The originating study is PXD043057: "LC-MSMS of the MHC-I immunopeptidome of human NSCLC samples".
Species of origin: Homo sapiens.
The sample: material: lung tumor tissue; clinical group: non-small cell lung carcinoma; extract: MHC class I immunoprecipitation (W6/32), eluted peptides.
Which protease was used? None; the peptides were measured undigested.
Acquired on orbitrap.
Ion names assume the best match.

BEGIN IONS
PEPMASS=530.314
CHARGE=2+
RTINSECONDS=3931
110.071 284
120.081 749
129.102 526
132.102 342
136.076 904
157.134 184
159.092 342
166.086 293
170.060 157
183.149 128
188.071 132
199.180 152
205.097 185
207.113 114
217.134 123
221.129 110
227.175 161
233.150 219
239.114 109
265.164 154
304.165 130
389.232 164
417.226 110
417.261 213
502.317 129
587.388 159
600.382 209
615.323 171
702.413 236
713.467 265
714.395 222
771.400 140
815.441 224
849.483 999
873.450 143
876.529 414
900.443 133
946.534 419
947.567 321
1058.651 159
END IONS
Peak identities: 849.483 (y7+); 120.081 (imm(F)); 946.534 (y8+); 132.102 (y1+); 702.413 (y6+); 714.395 (int. PFDRVV); 233.150 (y2+); 615.323 (int. PFDRV); 587.388 (y5+); 183.149 (a2+)
Rank 1: LPFDRVVTI - 99%
PTMs: none
Chemical formula: C50H82N12O13
Calculated monoisotopic mass: 1058.6124 Da
Share of listed intensity explained: 35%
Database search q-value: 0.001
Source protein: Pannexin-2 (PANX2, Q96RD6)
Protein positions: 48-56
Neutral mass: 1058.613 Da
Probable co-eluting peptide: LAYLQRIAL, 2+, precursor 530.83. Ions: 600.382 (y5+); 713.467 (y6+); 876.529 (y7+); 947.567 (y8+)